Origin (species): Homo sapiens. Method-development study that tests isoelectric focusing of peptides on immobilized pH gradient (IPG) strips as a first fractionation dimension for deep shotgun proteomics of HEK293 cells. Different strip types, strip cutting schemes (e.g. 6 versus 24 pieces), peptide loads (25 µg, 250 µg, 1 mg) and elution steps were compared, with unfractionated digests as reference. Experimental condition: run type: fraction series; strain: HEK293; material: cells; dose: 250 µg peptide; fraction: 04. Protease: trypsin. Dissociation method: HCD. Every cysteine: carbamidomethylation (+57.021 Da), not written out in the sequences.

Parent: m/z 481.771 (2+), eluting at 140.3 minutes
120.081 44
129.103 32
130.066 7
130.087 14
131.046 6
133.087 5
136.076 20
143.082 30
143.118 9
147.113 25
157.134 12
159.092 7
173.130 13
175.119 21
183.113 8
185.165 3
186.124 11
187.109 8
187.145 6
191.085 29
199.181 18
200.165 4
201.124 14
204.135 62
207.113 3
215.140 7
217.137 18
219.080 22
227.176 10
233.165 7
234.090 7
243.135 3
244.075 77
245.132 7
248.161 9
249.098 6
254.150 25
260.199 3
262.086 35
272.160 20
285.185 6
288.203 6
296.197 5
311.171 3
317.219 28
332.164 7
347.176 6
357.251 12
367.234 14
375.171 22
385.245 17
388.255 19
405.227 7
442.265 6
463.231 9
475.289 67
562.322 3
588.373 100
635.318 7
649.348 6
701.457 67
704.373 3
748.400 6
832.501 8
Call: [Carbamyl]-SMLLSAIGK
Confidence: almost certain, 99%
Next best: none close
Elemental formula: C41H75N11O13S; Share of listed intensity explained: 67%; Neutral mass: 961.527 Da
Annotated peaks:
147.113: y1+
204.135: y2+
317.219: y3+
388.255: y4+
475.289: y5+
588.373: y6+
701.457: y7+
832.501: y8+
131.046: b1+
262.086: b2+
375.171: b3+
129.103: y1-H2O+
130.087: y1-NH3+
186.124: y2-H2O+
187.109: y2-NH3+
244.075: b2-H2O+
234.090: a2+
347.176: a3+
173.130: internal-LS-CO
183.113: internal-LS-H2O
199.181: internal-LL-CO
201.124: internal-LS
217.137: internal-ML-CO
227.176: internal-LL
245.132: internal-ML
254.150: internal-LSA-H2O
272.160: internal-LSA
385.245: internal-LLSA